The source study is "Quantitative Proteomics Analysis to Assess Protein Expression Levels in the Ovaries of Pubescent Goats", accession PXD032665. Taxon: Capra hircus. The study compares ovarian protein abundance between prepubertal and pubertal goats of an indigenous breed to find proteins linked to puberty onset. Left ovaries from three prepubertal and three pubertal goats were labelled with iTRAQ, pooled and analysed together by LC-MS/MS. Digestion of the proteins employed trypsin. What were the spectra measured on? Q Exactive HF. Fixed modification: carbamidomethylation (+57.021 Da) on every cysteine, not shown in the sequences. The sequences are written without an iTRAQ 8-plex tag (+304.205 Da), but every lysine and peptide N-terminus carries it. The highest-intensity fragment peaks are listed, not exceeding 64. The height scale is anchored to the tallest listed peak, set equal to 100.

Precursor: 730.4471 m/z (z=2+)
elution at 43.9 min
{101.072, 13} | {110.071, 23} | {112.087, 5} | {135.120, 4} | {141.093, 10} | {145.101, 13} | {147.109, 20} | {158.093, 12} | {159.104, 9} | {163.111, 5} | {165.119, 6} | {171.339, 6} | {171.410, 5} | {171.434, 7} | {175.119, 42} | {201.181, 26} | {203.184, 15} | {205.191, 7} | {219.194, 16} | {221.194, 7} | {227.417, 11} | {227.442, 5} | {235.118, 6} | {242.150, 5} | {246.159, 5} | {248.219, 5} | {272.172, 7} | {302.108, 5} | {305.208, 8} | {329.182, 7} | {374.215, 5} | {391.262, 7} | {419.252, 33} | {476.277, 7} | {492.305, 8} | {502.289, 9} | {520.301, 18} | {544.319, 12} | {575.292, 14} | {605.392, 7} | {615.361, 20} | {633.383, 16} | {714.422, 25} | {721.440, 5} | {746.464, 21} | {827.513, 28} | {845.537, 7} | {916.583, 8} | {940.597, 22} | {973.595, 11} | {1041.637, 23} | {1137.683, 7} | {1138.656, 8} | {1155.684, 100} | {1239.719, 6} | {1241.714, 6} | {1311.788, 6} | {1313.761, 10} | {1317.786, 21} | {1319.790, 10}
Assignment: NTLLVAGLQAR, 99%
Theoretical neutral mass: 1458.8825 Da | Error: -2.0 ppm | Backbone bonds with an ion: 10 of 10 | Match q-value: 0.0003 | Protein: Dolichyl-diphosphooligosaccharide--protein glycosyltransferase 48 kDa subunit (DDOST, A0A8C2QYS7) | Residues: 264-274 | Taxon: Capra hircus | Neutral mass: 1458.880 Da | Stretches of unproven order: none
Annotated peaks: {"y1": 175.119, "y2": 246.159, "y3": 374.215, "y5": 544.319, "y6": 615.361, "y7": 714.422, "y8": 827.513, "y9": 940.597, "y10": 1041.637, "b1": 419.252, "b2": 520.301, "b3": 633.383, "b4": 746.464, "b5": 845.537, "b6": 916.583, "b7": 973.595, "y1-NH3": 158.093, "b2-H2O": 502.289, "a1": 391.262, "a2": 492.305, "a3": 605.392, "precursor-H2O^2+": 721.440, "LQ internal": 242.150, "immonium Q": 101.072, "immonium R-NH3": 112.087}